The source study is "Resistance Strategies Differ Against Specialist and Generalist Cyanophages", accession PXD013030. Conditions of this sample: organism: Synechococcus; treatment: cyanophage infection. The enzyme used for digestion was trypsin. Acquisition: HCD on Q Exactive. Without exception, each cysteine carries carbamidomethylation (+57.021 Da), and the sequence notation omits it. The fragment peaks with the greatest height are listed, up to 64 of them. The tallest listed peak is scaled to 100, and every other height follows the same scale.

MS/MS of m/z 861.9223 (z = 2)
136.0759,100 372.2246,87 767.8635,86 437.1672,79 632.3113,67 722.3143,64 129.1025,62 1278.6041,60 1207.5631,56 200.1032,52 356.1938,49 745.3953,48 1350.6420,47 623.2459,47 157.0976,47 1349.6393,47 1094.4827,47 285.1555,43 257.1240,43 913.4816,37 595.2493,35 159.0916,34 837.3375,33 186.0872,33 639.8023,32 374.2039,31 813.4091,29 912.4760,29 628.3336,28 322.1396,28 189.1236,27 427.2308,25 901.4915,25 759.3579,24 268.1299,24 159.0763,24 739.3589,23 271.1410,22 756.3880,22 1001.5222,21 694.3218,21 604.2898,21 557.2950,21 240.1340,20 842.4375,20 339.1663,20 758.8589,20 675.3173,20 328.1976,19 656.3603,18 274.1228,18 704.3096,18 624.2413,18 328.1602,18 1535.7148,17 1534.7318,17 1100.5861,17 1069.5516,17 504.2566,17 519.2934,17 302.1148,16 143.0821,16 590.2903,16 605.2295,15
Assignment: TGYDWVDKELAAQGVA
Confidence: 99%
Precursor mass error: +2.3 ppm
Explained intensity: 69%
Cleavages seen: 12 of 15
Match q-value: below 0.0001
Peak assignments: internal GV-CO 129.1025 | immonium Y 136.0759 | internal AA 143.0821 | internal GV 157.0976 | b_2 159.0763 | immonium W 159.0916 | internal QG 186.0872 | y_2 189.1236 | internal AQ 200.1032 | internal AQG 257.1240 | internal AAQ 271.1410 | internal QGV 285.1555 | internal DW 302.1148 | b_3 322.1396 | internal AAQG 328.1602 | y_4-H2O 356.1938 | y_4 374.2039 | b_4 437.1672 | a_5 595.2493 | b_10(2+) 604.2898 | b_5-H2O 605.2295 | b_5 623.2459 | b_11(2+) 639.8023 | b_12(2+) 675.3173 | a_6 694.3218 | b_6-H2O 704.3096 | b_6 722.3143 | b_13(2+) 739.3589 | b_14-H2O(2+) 758.8589 | b_14-NH3(2+) 759.3579 | b_14(2+) 767.8635 | b_7 837.3375 | y_10 1001.5222 | b_9 1094.4827 | y_11 1100.5861 | b_10 1207.5631 | b_11 1278.6041 | b_12 1349.6393 | b_12+i 1350.6420 | b_14 1534.7318